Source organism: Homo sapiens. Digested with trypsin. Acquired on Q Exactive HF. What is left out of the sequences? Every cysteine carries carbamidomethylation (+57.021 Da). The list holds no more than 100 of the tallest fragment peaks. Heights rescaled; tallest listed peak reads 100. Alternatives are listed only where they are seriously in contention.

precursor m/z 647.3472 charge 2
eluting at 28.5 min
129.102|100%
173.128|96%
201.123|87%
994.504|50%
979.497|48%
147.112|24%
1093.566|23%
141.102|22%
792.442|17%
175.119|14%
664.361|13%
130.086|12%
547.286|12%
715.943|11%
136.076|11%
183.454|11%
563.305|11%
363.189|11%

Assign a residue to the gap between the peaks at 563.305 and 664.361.
The two peaks differ by 101.056; this matches threonine (T), residue mass 101.048.

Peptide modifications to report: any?
No reportable modification.

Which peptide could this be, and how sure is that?
SLVSDKTSISEK 0.99

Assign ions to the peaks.
y1-H2O (129.102) | y1-NH3 (130.086) | y1 (147.112) | a2 (173.128) | b2 (201.123) | y3 (363.189) | y10++ (547.286) | y5 (563.305) | y6 (664.361) | y7 (792.442) | y9 (994.504) | y10 (1093.566)